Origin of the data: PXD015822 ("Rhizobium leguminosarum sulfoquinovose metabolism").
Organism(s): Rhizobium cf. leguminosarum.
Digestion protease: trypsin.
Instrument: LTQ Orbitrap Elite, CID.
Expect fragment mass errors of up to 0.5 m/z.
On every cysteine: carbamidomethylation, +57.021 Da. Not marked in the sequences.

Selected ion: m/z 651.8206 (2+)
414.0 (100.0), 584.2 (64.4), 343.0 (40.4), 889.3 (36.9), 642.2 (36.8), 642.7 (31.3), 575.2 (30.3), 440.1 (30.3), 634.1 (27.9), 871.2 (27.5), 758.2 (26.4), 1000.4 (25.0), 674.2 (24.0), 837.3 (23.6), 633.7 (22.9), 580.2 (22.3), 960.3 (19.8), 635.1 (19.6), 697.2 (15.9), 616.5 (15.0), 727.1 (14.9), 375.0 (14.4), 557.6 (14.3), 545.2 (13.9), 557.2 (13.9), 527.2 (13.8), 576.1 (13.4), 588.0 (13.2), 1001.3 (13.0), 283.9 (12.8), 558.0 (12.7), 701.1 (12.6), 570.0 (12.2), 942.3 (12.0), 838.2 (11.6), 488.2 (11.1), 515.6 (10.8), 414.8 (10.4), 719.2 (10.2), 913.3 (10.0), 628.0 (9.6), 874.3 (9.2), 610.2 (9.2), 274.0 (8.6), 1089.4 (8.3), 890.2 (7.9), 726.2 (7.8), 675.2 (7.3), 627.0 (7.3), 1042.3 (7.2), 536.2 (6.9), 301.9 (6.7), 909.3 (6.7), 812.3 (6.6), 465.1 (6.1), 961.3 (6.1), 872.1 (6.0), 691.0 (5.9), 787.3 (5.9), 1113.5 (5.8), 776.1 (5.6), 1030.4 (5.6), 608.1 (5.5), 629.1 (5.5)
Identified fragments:
y3 +PAR	343.0
y4 +A	414.0
y5 +I	527.2
y6 +G	584.2
y7 +L	697.2
y8 +D	812.3
y9 +T	913.3
y10 +E	1042.3
b6	719.2
b7 +G	776.1
b8 +I	889.3
b9 +A	960.3
b5-H2O	588.0
b6-H2O	701.1
b7-H2O	758.2
b8-H2O	871.2
b9-H2O	942.3
a6	691.0
p-H2O^2	642.7
b8-H2O iso1	872.1
b8 iso1	890.2
b9 iso1	961.3
Possible sequences:
- EMETDLGIAPAR - very high
PTMs: none
Elemental formula: C54H91N15O20S
Calculated monoisotopic mass: 1301.6286 Da
Share of listed intensity explained: 45%
Precursor neutral mass: 1301.627 Da